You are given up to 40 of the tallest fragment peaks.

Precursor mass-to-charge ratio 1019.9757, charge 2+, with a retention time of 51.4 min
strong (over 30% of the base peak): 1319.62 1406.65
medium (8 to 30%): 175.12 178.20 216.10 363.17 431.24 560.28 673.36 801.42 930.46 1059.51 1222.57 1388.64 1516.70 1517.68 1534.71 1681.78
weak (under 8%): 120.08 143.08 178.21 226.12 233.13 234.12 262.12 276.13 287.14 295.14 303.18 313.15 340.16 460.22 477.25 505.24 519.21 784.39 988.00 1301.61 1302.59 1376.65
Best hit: AATNFQSPYEEQLEQQR [99%]
Chemical formula: C87H131N25O32
Theoretical neutral mass: 2037.9392 Da
Precursor mass error: -1.2 ppm
Bond coverage: 14 of 16
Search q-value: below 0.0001
Protein match: Golgi integral membrane protein 4 (Golim4, Q8BXA1)
Protein's organism: Mus musculus
Neutral mass: 2037.937 Da
Stretches of unproven order: T3-N4
Peak assignments:
* 120.08 = immonium F
* 143.08 = b2
* 175.12 = y1
* 216.10 = internal TN
* 226.12 = b3-H2O
* 234.12 = internal NF-CO
* 262.12 = internal NF
* 276.13 = internal FQ
* 287.14 = internal ATN
* 295.14 = internal QSP-H2O
* 303.18 = y2
* 313.15 = internal QSP
* 340.16 = b4-H2O
* 363.17 = internal TNF
* 431.24 = y3
* 460.22 = internal FQSP
* 477.25 = a5
* 505.24 = b5
* 519.21 = internal PYEE
* 560.28 = y4
* 673.36 = y5
* 784.39 = y6-NH3
* 801.42 = y6
* 930.46 = y7
* 1059.51 = y8
* 1222.57 = y9
* 1301.61 = y10-H2O
* 1302.59 = y10-NH3
* 1319.62 = y10
* 1388.64 = y11-H2O
* 1406.65 = y11
* 1516.70 = y12-H2O
* 1517.68 = y12-NH3
* 1534.71 = y12
* 1681.78 = y13

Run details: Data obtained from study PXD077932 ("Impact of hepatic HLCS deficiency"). The sample originates from Mus musculus. Digestion: trypsin. Recorded with HCD fragmentation (instrument: Orbitrap Fusion Lumos).